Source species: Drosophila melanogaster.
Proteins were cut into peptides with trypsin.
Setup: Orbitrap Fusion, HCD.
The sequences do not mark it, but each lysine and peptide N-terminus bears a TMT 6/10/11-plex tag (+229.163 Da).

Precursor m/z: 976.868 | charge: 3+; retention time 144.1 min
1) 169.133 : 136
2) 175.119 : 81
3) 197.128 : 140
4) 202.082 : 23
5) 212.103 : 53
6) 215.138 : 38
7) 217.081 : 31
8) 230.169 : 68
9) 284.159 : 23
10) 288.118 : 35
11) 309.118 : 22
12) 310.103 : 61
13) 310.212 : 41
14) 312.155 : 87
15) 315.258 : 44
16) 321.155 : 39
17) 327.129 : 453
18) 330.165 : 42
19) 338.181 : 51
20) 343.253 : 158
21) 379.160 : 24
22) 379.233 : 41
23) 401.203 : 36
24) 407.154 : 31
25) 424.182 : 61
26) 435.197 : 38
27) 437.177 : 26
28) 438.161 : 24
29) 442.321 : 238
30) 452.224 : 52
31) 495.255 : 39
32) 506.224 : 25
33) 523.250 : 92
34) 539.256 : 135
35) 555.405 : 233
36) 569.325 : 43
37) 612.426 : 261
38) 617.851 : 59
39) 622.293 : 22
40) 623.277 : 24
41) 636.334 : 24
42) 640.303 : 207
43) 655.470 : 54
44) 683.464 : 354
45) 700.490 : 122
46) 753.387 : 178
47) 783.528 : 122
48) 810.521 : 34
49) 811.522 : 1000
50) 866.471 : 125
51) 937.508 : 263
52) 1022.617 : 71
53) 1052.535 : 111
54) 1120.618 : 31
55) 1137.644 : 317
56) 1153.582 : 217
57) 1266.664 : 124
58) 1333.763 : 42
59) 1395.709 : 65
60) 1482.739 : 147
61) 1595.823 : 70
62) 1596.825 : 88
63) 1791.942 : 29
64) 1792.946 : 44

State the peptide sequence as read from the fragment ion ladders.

In neutral form, the 3+ precursor at m/z 976.868 has a mass of 2927.582 Da.

Starting from water plus a proton (19.018), the y series reads from the C-terminus:
y1 175.119: +156.101 = R
y2 338.181: +163.062 = Y
y3 452.224: +114.043 = N
y4 539.256: +87.032 = S
y5 640.303: +101.047 = T
y6 753.387: +113.084 = L/I
y7 866.471: +113.084 = L/I
y8 937.508: +71.037 = A
y9 1052.535: +115.027 = D
y10 1153.582: +101.047 = T
y11 1266.664: +113.082 = L/I
y12 1395.709: +129.045 = E
y13 1482.739: +87.030 = S
y14 1595.823: +113.084 = L/I
y16 1791.942: +196.119 = a gap that may be P + V (this step gives no order)
Gap between the last y ion and the whole peptide (MH+): 1136.65 = a gap that this step does not resolve

For the b series, read from the N-terminus and start from a proton (1.007):
b1 343.253: +342.246 = L/I with the terminal +229.16
b2 442.321: +99.068 = V
b3 555.405: +113.084 = L/I
b4 612.426: +57.021 = G
b5 683.464: +71.038 = A
b6 811.522: +128.058 = Q
b8 1022.617: +211.095 = a gap that may be N + P (this step gives no order)
b9 1137.644: +115.027 = D
b11 1333.763: +196.119 = a gap that may be P + V (this step gives no order)

What the steps support is LVLGAQ[gap 211.095]D[gap 196.119]LSELTDALLTSNYR; they leave the rest open. Each L may be isoleucine.

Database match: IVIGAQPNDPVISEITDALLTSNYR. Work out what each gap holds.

The gap of 211.095 is PN, calculated 211.096.
The gap of 196.119 is PV, calculated 196.121.
Peptide mass: 2927.581 Da (calculated).

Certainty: high
Ions assigned: 175.119 (y1 +R), 338.181 (y2 +Y), 452.224 (y3 +N), 539.256 (y4 +S), 640.303 (y5 +T), 753.387 (y6 +L), 866.471 (y7 +L), 937.508 (y8 +A), 1052.535 (y9 +D), 1153.582 (y10 +T), 1266.664 (y11 +I), 1395.709 (y12 +E), 1482.739 (y13 +S), 1595.823 (y14 +I), 1791.942 (y16 +PV), 343.253 (b1 +I), 442.321 (b2 +V), 555.405 (b3 +I), 612.426 (b4 +G), 683.464 (b5 +A), 811.522 (b6 +Q), 1022.617 (b8 +PN), 1137.644 (b9 +D), 1333.763 (b11 +PV), 321.155 (y2-NH3), 435.197 (y3-NH3), 622.293 (y5-H2O), 623.277 (y5-NH3), 1120.618 (b9-NH3), 315.258 (a1), 655.470 (a5), 783.528 (a6), 169.133 (internal PV-CO), 197.128 (internal PV), 202.082 (internal SN), 212.103 (internal PN), 215.138 (internal IT), 217.081 (internal SE), 288.118 (internal TDA), 310.212 (internal PVI), 312.155 (internal DPV), 327.129 (internal PND), 330.165 (internal ISE), 401.203 (internal ITDA), 424.182 (internal PNDP), 523.250 (internal PNDPV), 636.334 (internal PNDPVI), 230.169 (whole tag), 1596.825 (y14 iso1), 1792.946 (y16 iso1)